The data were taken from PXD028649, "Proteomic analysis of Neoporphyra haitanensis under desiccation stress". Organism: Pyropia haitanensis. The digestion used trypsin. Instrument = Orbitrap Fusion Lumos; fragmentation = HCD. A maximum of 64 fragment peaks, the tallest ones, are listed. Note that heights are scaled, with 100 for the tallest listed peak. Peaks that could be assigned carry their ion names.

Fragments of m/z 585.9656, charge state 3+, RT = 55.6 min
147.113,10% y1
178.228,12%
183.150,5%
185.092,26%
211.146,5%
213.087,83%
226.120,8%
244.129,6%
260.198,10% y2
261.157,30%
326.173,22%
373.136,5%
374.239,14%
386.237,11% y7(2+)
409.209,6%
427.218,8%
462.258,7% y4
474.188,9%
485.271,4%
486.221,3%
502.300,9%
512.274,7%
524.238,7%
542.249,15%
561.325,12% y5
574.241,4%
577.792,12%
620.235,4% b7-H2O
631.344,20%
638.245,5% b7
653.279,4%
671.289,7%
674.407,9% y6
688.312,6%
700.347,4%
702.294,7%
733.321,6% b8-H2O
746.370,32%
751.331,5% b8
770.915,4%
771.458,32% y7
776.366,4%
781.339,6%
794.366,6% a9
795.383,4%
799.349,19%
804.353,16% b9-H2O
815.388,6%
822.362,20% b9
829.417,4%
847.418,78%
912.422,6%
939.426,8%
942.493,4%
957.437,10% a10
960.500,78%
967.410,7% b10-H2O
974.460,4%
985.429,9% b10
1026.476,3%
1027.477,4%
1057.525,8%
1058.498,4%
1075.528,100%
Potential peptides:
  ESGGLGDLAYPLVSDLK with a sodium ion in place of a proton (+21.982 Da); the site is not settled: 0.90